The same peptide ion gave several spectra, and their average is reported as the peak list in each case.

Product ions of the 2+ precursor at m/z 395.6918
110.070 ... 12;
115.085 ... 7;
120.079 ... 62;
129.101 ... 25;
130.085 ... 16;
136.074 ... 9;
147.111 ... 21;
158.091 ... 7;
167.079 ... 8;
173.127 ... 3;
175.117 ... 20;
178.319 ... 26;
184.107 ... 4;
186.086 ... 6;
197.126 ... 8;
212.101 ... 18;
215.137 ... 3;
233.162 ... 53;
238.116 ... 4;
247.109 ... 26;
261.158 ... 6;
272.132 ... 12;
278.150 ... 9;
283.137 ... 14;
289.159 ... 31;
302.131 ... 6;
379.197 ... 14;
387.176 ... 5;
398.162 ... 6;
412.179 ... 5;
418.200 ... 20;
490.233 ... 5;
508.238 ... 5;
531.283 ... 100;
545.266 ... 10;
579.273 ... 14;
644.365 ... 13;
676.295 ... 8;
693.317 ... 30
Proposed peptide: PNAETMK
Estimated probability: 0.99
Other contenders: none
Formula: C32H55N9O12S
Monoisotopic mass: 789.3691 Da
Cleavages seen: 6 of 6
Protein: Uridine phosphorylase (udp, P12758)
Protein positions: 229-235
Species: Escherichia coli
Peak annotations:
  129.101 y1-H2O
  130.085 y1-NH3
  147.111 y1
  184.107 a2
  212.101 b2
  278.150 y2
  283.137 b3
  302.131 internal-AET
  379.197 y3
  387.176 precursor-NH3++
  412.179 b4
  490.233 y4-H2O
  508.238 y4
  579.273 y5
  676.295 y6-NH3
  693.317 y6

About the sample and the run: The sample analysed here came from Escherichia coli. Fragmentation by HCD.